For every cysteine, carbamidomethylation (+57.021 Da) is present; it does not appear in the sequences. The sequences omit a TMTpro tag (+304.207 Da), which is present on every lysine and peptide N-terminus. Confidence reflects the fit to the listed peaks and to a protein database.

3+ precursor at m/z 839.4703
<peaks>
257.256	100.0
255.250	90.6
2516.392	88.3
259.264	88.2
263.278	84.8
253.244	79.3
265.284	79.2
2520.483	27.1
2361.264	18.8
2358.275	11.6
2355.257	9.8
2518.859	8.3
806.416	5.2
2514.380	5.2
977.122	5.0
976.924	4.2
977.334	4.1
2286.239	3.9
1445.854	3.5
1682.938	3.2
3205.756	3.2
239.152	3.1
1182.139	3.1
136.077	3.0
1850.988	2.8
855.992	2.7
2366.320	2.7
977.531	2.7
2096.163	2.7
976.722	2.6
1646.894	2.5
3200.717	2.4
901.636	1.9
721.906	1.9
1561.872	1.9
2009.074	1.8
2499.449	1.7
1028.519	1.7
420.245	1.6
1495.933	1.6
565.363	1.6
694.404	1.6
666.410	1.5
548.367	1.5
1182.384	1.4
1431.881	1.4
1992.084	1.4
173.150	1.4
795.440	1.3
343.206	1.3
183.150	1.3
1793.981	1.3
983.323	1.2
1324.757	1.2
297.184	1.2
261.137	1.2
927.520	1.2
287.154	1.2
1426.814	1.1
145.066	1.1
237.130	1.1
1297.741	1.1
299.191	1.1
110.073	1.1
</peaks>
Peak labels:
m/z 420.245: b1
m/z 666.410: y4
m/z 721.906: b8++
m/z 795.440: b9++
m/z 806.416: b5
m/z 855.992: y11++
m/z 927.520: y7
m/z 1646.894: b10
m/z 1793.981: b11
m/z 1850.988: b12
m/z 2009.074: b14
m/z 2516.392: p
Ranking: {"DLGTDKFGFGFGGTGK": "80%"}

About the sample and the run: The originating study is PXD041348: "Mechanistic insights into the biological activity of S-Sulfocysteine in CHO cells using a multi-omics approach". The sample was sourced from Cricetulus griseus. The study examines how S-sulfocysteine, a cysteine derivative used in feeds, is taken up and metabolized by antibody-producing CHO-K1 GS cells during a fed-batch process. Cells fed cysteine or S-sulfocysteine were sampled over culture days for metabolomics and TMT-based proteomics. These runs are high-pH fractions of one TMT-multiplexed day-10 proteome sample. Sample conditions: run type: fraction series; strain: CHO-K1 GS; material: cells; extract: tryptic peptides, high pH reversed-phase fraction; fraction: fraction 4. Enzymatic digestion was performed using trypsin. Instrument: timsTOF Pro.